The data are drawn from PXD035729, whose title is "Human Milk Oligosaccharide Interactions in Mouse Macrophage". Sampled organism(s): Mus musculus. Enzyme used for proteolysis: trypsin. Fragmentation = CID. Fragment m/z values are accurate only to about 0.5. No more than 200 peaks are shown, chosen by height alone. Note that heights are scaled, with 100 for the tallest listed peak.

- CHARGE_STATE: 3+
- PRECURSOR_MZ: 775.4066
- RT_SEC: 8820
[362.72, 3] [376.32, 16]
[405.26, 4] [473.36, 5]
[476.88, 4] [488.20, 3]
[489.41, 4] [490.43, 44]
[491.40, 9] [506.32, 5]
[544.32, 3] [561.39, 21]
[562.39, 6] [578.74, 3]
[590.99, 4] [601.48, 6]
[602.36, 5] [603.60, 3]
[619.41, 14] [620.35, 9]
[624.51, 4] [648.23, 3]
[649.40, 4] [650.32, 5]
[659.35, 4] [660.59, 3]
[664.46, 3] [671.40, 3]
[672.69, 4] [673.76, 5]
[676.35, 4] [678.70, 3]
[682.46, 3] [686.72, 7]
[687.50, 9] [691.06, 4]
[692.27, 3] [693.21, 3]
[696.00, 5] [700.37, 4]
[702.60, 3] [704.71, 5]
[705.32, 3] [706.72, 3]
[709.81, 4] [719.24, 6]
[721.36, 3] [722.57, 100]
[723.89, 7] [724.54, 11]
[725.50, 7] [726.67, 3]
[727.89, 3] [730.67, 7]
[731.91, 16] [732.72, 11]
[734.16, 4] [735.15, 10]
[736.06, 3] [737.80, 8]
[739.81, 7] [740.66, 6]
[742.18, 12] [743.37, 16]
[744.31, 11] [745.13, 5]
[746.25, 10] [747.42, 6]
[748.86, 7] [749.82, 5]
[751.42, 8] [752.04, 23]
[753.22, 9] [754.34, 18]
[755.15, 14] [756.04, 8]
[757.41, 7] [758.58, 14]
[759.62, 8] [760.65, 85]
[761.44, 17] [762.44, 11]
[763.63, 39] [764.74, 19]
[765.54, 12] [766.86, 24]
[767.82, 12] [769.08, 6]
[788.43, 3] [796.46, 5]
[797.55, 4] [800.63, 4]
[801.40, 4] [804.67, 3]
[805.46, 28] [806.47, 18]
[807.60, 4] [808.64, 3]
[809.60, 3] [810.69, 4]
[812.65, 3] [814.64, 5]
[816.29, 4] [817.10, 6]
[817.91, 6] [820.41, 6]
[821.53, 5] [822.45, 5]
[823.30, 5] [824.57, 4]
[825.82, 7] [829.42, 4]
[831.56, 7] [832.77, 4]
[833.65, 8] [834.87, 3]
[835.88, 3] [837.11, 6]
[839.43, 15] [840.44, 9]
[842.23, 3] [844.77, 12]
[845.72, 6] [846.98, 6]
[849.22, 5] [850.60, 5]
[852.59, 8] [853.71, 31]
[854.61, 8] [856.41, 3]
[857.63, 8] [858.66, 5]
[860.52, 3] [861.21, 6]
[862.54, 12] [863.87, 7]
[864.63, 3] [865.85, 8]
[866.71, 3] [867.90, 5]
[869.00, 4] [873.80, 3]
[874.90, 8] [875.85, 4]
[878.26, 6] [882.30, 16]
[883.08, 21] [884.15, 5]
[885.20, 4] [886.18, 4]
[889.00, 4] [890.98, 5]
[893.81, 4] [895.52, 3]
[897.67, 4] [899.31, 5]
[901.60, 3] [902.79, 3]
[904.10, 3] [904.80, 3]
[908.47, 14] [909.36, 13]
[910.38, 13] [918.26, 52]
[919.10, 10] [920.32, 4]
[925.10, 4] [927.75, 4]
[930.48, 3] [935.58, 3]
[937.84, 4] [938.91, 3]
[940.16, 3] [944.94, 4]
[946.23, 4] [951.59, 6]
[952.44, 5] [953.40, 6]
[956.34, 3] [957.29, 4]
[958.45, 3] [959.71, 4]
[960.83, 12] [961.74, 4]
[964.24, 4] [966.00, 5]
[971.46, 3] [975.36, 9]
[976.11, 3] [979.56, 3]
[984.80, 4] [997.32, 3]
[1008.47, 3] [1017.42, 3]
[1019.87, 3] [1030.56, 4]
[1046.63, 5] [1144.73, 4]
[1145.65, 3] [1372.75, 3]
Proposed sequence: YQITLWGPEGNILDYANK(tmt) (confident)
Elemental formula: C105[13C]4H163N24[15N]O31
Calculated monoisotopic mass: 2323.2051 Da
Precursor error: -3.1 ppm
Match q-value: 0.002
From protein: Alpha-N-acetylglucosaminidase (Naglu, O88325)
Protein positions: 642-659
Species: Mus musculus
Precursor neutral mass: 2323.198 Da
Stretches of unproven order: Y1-I3, P8-I12
Fragment ions: [(376.32, "y1"), (490.43, "y2"), (561.39, "y3"), (724.54, "y4"), (839.43, "y5"), (731.91, "y11^2"), (760.65, "y12^2"), (853.71, "y13^2"), (960.83, "y15^2"), (405.26, "b3"), (506.32, "b4"), (619.41, "b5"), (805.46, "b6"), (862.54, "b7"), (1372.75, "b12"), (743.37, "b13^2"), (918.26, "b16^2"), (975.36, "b17^2"), (491.40, "y2 iso1"), (562.39, "y3 iso1"), (725.50, "y4 iso1"), (806.47, "b6 iso1"), (840.44, "y5 iso1")]